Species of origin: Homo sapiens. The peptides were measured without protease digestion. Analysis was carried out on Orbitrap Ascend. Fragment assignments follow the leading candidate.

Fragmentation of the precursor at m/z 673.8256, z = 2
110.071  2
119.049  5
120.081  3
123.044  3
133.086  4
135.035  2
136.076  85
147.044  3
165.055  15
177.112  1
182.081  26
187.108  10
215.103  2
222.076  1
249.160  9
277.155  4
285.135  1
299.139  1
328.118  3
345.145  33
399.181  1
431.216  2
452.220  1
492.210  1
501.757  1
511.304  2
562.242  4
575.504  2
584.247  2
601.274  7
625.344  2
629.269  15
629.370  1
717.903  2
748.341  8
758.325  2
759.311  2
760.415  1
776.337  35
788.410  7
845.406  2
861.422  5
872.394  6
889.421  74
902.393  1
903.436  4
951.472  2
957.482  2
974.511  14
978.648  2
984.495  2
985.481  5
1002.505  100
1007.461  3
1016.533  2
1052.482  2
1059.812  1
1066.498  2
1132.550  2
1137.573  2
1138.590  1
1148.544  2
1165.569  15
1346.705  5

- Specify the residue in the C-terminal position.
  It is tyrosine (Y).

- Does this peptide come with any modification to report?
  Modifications to report: none.

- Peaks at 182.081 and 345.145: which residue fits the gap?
  Taking the difference yields 163.064, in agreement with tyrosine (Y), residue mass 163.063.

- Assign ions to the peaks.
  182.081 is y1+ +Y, 345.145 is y2+ +Y, 1132.550 is y8+, 215.103 is b2+ +DV, 492.210 is b4+ +YN, 629.269 is b5+ +H, 776.337 is b6+ +F, 889.421 is b7+ +L, 1002.505 is b8+ +L, 501.757 is b8++, 1165.569 is b9+ +Y, 758.325 is b6-H2O+, 759.311 is b6-NH3+, 872.394 is b7-NH3+, 984.495 is b8-H2O+, 985.481 is b8-NH3+, 1148.544 is b9-NH3+, 187.108 is a2+, 601.274 is a5+, 748.341 is a6+, 861.422 is a7+, 974.511 is a8+, 1137.573 is a9+, 249.160 is LY-CO internal, 277.155 is LY internal, 285.135 is HF internal, 399.181 is NHF internal, 511.304 is HFLL internal, 562.242 is YNHF internal, 110.071 is imm H, 120.081 is imm F, 136.076 is imm Y

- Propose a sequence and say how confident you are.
  DVYNHFLLYY, 0.99

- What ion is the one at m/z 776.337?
  The m/z 776.337 peak is b6+, meaning the first 6 residues (DVYNHF), charge 1+.

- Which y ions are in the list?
  y1, y2 and y8.